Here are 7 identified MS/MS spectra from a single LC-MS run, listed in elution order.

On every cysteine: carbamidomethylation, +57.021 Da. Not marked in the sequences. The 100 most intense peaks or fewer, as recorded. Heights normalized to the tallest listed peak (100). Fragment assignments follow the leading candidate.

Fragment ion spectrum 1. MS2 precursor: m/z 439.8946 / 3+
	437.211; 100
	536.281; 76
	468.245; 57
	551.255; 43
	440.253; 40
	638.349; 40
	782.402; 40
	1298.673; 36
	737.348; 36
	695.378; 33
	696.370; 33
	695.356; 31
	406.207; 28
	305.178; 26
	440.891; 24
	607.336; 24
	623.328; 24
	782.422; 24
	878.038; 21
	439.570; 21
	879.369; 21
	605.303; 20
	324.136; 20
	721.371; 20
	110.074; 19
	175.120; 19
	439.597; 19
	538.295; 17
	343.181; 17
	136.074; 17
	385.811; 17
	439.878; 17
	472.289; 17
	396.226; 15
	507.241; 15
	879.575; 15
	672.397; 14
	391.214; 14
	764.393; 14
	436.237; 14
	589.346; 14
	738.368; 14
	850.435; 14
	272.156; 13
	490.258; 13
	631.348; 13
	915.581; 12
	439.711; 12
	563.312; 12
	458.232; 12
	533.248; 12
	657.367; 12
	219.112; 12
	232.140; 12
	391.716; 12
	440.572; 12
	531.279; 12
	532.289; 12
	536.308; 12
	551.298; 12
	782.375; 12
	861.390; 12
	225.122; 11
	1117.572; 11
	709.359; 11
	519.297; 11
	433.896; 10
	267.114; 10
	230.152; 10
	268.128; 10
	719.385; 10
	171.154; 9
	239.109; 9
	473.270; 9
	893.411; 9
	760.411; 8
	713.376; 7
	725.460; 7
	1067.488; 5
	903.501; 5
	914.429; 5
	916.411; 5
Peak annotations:
305.178 y3
468.245 y4
638.349 y6
695.378 y7
782.402 y8
324.136 b3
437.211 b4
219.112 b4²⁺
536.281 b5
737.348 b8
850.435 b9
230.152 y2-H2O
563.312 y5-H2O
764.393 y8-H2O
605.303 b6-H2O
239.109 a2
709.359 a8
433.896 precursor-H2O³⁺
110.074 imm. H
136.074 imm. Y
Top candidate: HEGLVSGGLYGTK
Conf.: 0.90
Other candidates: none
PTMs: none | Chemical formula: C58H92N16O19 | Share of listed intensity explained: 37%

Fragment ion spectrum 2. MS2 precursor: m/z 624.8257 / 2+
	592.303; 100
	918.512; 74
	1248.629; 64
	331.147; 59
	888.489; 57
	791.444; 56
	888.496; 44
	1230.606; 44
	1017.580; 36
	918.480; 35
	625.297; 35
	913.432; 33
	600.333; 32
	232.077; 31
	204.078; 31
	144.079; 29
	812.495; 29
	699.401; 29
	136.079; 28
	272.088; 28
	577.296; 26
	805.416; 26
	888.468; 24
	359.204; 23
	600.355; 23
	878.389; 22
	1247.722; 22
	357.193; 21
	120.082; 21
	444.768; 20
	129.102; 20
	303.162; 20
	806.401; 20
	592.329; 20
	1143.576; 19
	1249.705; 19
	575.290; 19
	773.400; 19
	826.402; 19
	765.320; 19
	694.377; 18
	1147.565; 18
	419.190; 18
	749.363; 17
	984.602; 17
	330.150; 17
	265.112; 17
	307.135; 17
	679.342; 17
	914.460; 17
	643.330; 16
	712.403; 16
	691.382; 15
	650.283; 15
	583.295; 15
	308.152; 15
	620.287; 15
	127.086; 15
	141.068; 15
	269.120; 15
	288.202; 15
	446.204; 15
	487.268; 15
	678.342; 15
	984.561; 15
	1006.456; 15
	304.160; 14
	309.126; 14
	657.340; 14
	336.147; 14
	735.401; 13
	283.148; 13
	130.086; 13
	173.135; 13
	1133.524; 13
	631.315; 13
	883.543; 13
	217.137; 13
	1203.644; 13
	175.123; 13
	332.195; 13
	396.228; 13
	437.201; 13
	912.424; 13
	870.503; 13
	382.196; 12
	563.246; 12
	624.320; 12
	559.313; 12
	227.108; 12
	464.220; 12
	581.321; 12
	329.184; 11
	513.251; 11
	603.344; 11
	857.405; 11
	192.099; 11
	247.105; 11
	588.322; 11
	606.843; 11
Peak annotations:
332.195 y4
691.382 y7
805.416 y8
918.512 y9
1017.580 y10
232.077 b2
331.147 b3
657.340 b6
129.102 y1-H2O
130.086 y1-NH3
575.290 y6-NH3
204.078 a2
446.204 internal PYGGA
136.079 imm. Y
Top candidate: CAVLNVPYGGAK
Conf.: 0.90
Other candidates: none
PTMs: only the fixed ones | Chemical formula: C55H89N15O16S | Share of listed intensity explained: 18%

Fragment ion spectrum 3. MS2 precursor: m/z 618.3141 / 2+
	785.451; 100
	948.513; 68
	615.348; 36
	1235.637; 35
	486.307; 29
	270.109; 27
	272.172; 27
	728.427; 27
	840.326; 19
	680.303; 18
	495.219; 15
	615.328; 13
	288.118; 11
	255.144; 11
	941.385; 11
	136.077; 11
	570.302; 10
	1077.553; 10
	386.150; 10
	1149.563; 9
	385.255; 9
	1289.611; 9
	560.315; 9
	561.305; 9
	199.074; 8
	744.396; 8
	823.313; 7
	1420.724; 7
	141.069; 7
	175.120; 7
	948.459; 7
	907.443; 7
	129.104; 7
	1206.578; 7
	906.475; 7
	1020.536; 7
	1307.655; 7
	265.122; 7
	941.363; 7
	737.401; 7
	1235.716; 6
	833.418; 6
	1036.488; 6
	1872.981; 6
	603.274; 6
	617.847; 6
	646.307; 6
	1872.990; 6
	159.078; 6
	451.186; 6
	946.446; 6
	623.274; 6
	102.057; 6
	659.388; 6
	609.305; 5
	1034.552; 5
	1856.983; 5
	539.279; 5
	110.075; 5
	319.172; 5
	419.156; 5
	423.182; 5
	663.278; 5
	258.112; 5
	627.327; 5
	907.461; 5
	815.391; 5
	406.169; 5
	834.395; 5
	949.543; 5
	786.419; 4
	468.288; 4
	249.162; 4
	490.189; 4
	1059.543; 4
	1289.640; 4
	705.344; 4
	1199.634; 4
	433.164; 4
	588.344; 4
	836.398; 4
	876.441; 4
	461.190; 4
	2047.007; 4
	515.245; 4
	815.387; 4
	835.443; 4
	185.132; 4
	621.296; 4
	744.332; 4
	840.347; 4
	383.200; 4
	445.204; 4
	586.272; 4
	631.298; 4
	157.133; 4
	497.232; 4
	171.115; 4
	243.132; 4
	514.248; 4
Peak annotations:
175.120 y1
272.172 y2
385.255 y3
486.307 y4
615.348 y5
728.427 y6
785.451 y7
948.513 y8
1077.553 y9
539.279 y9²⁺
159.078 b2
288.118 b3
451.186 b4
621.296 b6
255.144 y2-NH3
468.288 y4-H2O
1059.543 y9-H2O
270.109 b3-H2O
433.164 b4-H2O
490.189 b5-H2O
603.274 b6-H2O
946.446 b9-H2O
609.305 precursor-H2O²⁺
243.132 internal LE
136.077 imm. Y
Top candidate: ASEYGLETLPR
Conf.: 0.99
Other candidates: none
PTMs: none | Chemical formula: C54H86N14O19 | Share of listed intensity explained: 46%

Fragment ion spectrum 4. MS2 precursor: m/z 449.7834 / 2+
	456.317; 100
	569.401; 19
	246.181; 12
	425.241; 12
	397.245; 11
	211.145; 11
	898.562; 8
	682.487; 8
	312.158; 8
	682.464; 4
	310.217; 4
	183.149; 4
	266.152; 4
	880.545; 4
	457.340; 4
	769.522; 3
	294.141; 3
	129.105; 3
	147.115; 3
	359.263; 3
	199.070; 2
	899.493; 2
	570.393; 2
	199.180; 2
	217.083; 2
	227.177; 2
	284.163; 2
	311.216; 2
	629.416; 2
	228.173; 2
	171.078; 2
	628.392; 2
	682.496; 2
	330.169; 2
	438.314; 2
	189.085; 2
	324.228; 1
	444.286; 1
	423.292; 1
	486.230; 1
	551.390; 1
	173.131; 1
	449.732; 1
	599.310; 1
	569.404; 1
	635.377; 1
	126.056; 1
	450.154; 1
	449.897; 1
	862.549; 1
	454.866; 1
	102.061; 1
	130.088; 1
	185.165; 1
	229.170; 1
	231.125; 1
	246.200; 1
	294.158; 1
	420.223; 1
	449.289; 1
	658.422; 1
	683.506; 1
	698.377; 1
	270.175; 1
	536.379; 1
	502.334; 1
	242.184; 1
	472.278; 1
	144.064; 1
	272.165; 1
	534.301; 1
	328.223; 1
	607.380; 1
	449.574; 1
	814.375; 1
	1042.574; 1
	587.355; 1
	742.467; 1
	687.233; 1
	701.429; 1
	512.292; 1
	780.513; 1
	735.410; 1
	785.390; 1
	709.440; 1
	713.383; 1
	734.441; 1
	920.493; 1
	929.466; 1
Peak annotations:
147.115 y1
246.181 y2
359.263 y3
456.317 y4
569.401 y5
682.487 y6
769.522 y7
217.083 b2
330.169 b3
130.088 y1-NH3
199.070 b2-H2O
312.158 b3-H2O
425.241 b4-H2O
635.377 b6-H2O
734.441 b7-H2O
189.085 a2
898.562 precursor
183.149 internal LP-CO
199.180 internal LL-CO
211.145 internal LP
227.177 internal LL
324.228 internal LLP
Top candidate: ESLLPIVK
Conf.: 0.99
Other candidates: none
PTMs: none | Chemical formula: C42H75N9O12 | Share of listed intensity explained: 68%

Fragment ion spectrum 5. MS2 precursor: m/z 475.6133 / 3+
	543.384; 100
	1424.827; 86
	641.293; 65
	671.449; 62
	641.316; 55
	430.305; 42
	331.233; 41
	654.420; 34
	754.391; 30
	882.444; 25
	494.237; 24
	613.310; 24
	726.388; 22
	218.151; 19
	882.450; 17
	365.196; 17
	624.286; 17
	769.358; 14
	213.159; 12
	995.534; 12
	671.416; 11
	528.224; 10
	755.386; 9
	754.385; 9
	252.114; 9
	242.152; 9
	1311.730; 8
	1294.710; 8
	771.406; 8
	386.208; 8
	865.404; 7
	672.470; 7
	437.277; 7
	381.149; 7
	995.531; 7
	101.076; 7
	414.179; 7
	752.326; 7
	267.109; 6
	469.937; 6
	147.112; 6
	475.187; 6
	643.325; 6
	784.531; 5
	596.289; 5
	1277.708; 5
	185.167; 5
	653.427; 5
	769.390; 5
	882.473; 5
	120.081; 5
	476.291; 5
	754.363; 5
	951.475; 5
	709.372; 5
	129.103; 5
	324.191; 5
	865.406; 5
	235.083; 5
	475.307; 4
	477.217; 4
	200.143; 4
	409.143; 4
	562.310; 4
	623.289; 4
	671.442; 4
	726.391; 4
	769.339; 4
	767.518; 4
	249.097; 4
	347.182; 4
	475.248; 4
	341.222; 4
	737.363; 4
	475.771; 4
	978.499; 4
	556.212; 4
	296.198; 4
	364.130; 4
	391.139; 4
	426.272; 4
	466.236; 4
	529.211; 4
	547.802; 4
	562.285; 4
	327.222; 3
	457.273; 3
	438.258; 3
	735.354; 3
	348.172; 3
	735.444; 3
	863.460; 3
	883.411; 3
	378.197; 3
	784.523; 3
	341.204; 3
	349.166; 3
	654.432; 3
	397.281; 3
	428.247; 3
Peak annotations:
147.112 y1
218.151 y2
331.233 y3
430.305 y4
543.384 y5
671.442 y6
784.531 y7
1311.730 y11
365.196 b3
494.237 b4
641.293 b5
754.391 b6
882.444 b7
995.531 b8
547.802 b9²⁺
129.103 y1-H2O
654.420 y6-NH3
767.518 y7-NH3
1294.710 y11-NH3
347.182 b3-H2O
348.172 b3-NH3
477.217 b4-NH3
623.289 b5-H2O
624.286 b5-NH3
737.363 b6-NH3
865.406 b7-NH3
978.499 b8-NH3
466.236 a4
613.310 a5
726.391 a6
469.937 precursor-NH3³⁺
1424.827 precursor
185.167 internal LV-CO
213.159 internal LV
249.097 internal HE-H2O
267.109 internal HE
381.149 internal NHE
397.281 internal LVLA
414.179 internal HEF
120.081 imm. F
Top candidate: INHEFLQLVLAK
Conf.: 0.99
Other candidates: none
PTMs: none | Chemical formula: C67H109N17O17 | Share of listed intensity explained: 59%

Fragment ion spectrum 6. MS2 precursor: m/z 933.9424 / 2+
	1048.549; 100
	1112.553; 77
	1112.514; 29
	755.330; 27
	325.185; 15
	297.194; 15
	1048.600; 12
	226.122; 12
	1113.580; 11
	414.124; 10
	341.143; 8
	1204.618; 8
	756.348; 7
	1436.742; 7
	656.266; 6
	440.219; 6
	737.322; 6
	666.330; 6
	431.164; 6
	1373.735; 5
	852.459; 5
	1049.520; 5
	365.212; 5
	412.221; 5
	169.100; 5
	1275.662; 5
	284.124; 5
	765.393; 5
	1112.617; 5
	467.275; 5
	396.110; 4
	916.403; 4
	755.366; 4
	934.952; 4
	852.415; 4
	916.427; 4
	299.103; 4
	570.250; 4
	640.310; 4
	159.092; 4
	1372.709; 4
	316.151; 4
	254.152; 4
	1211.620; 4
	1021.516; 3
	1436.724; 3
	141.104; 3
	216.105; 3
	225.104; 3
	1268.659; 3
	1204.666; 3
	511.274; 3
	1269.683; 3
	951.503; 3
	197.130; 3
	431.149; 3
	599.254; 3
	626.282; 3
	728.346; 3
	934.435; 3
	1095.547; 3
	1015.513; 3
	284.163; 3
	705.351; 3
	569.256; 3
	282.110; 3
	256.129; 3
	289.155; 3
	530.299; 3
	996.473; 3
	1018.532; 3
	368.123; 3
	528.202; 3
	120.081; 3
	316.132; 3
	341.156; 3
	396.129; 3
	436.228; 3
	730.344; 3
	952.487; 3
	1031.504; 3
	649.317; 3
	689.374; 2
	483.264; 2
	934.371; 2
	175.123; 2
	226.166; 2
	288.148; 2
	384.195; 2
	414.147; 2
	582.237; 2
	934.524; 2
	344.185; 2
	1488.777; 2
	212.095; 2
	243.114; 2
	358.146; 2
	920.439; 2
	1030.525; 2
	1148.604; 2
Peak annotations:
436.228 y4
730.344 y6
916.427 y8
1015.513 y9
1112.553 y10
1211.620 y11
1268.659 y12
1436.742 y14
316.132 b2
431.149 b3
528.202 b4
599.254 b5
656.266 b6
755.330 b7
666.330 y6-CH4SO
951.503 y9-CH4SO
1048.549 y10-CH4SO
1095.547 y10-NH3
737.322 b7-H2O
254.152 internal GVP
284.124 internal DPA
325.185 internal PAGV
341.143 internal DPAG
530.299 internal PVSVF
120.081 imm. F
159.092 imm. W
Top candidate: WEDPAGVPVSVFM[+15.9949]FGGR
Conf.: 0.99
Other candidates: none
PTMs: oxidation on M13 | Chemical formula: C86H123N21O24S | Share of listed intensity explained: 48%

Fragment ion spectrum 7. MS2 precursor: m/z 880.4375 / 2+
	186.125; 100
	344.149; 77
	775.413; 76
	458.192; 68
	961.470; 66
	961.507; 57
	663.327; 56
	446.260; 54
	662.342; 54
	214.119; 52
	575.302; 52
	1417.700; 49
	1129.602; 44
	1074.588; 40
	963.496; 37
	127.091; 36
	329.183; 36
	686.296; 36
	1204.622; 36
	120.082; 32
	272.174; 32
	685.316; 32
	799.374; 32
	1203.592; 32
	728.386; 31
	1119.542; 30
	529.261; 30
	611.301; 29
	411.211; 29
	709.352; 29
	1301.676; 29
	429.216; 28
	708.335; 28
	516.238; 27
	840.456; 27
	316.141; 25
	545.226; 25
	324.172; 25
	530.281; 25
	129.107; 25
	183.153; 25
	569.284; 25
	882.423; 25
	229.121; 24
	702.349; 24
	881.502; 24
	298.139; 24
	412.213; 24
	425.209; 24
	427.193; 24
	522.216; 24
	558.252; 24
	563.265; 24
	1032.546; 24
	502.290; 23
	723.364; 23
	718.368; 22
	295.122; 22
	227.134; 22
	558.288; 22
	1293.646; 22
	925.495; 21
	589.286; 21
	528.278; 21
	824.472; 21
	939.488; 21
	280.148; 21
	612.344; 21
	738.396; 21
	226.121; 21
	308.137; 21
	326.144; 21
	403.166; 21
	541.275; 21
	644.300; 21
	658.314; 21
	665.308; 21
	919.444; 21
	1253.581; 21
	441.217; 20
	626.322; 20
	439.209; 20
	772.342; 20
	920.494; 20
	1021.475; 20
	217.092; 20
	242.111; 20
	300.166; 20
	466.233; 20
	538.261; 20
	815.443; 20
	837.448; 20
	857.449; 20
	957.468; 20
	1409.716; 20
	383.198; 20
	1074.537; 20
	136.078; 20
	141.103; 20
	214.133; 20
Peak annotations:
446.260 y4
575.302 y5
662.342 y6
775.413 y7
961.507 y8
1074.588 y9
1417.700 y12
709.352 y12²⁺
214.119 b2
458.192 b4
686.296 b6
799.374 b7
329.183 y3-H2O
558.288 y5-NH3
186.125 a2
528.278 internal VELW
Top candidate: NVEDVELWLSEVEAK
Conf.: 0.99
Other candidates: none
PTMs: none | Chemical formula: C78H122N18O28 | Share of listed intensity explained: 27%

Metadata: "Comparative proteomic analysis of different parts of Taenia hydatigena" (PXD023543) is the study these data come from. The sample was sourced from Taenia hydatigena. Digestion: trypsin. Acquired on TripleTOF 5600.